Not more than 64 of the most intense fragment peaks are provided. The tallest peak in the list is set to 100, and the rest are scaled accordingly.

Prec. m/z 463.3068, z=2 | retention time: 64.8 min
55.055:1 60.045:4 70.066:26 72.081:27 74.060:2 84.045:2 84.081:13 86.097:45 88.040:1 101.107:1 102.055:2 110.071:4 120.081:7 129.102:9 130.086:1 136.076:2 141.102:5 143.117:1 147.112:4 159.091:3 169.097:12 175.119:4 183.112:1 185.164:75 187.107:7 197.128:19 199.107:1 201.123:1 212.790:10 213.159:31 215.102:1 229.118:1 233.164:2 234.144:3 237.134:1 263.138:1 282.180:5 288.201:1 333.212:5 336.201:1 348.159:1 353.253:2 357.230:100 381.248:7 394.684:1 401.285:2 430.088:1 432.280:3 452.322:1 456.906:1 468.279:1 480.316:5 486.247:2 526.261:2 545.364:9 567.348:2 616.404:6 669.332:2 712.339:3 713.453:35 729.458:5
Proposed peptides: {"LVPALVVSK": "99%"}
Modified residues: none; Precursor mass error: -1.9 ppm; Intensity explained: 87%; Backbone bonds with an ion: 7 of 8; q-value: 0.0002; Observed mass: 924.599 Da; Order not fixed by the main ion series: L1-V2
Peak labels: immonium S = 60.045, immonium P = 70.066, immonium V = 72.081, immonium K-NH3 = 84.081, immonium L/I = 86.097, immonium K = 101.107, y1-H2O = 129.102, y1-NH3 = 130.086, internal-PA-CO = 141.102, y1 = 147.112, internal-PA = 169.097, a2 = 185.164, internal-VS = 187.107, internal-VP = 197.128, b2 = 213.159, y2 = 234.144, internal-PAL = 282.180, y3 = 333.212, a4 = 353.253, y7++ = 357.230, b4 = 381.248, y4 = 432.280, internal-PALVV = 480.316, y5 = 545.364, internal-PALVVS = 567.348, y6 = 616.404, y7 = 713.453

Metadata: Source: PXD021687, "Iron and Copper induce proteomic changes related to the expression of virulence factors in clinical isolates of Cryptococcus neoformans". The sample material stems from Cryptococcus neoformans VNI. Sample conditions: strain: clinical isolate 2807 (VNI); material: cytoplasmic protein extract of yeast cells; medium: minimal medium. The digestion used trypsin. MS/MS acquired on Q Exactive HF.